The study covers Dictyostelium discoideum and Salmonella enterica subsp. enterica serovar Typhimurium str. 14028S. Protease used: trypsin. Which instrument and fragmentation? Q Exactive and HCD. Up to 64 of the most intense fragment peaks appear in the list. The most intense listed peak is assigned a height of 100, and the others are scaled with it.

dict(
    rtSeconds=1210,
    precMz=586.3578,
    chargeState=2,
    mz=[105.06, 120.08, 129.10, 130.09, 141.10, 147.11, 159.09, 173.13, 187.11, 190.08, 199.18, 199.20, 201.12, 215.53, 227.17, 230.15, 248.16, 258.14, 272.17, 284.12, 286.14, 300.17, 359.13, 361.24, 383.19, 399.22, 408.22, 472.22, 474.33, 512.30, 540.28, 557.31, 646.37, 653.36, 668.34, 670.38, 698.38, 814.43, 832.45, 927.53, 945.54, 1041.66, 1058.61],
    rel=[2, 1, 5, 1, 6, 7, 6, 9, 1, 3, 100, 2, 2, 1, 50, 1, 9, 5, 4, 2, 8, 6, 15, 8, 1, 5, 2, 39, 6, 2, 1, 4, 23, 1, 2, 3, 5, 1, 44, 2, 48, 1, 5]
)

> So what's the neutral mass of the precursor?
1170.701 Da, the result of (m/z minus 1.00728) times 2.

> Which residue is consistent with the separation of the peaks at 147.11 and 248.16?
Difference 101.05, in line with threonine (T) (residue mass 101.05).

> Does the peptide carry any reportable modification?
Yes; carbamidomethylation on D5.

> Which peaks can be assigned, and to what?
{"y1 +K": 147.11, "y2 +T": 248.16, "y3 +L": 361.24, "y4 +L": 474.33, "y5 +D(+57.02)": 646.37, "y6 +W": 832.45, "y7 +I": 945.54, "y8 +I": 1058.61, "b2 +II": 227.17, "b5 +IWD(+57.02)": 698.38, "y1-H2O": 129.10, "y1-NH3": 130.09, "y2-H2O": 230.15, "y6-NH3^2": 408.22, "y7-H2O": 927.53, "a2": 199.18, "internal-D(+57.02)L-CO": 258.14, "internal-IW-CO": 272.17, "internal-D(+57.02)L": 286.14, "internal-IW": 300.17, "internal-WD(+57.02)": 359.13, "internal-D(+57.02)LL": 399.22, "internal-IWD(+57.02)": 472.22, "W immonium": 159.09}

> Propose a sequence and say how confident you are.
IIIWD(+57.02)LLTK - 0.90

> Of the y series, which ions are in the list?
y1, y2, y3, y4, y5, y6, y7 and y8.

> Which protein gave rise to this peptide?
Small ribosomal subunit protein RACK1 (gpbB, P46800, Dictyostelium discoideum), residues 262 to 270.

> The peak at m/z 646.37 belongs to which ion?
m/z 646.37 = y5; the last 5 residues (DLLTK), charge 1+.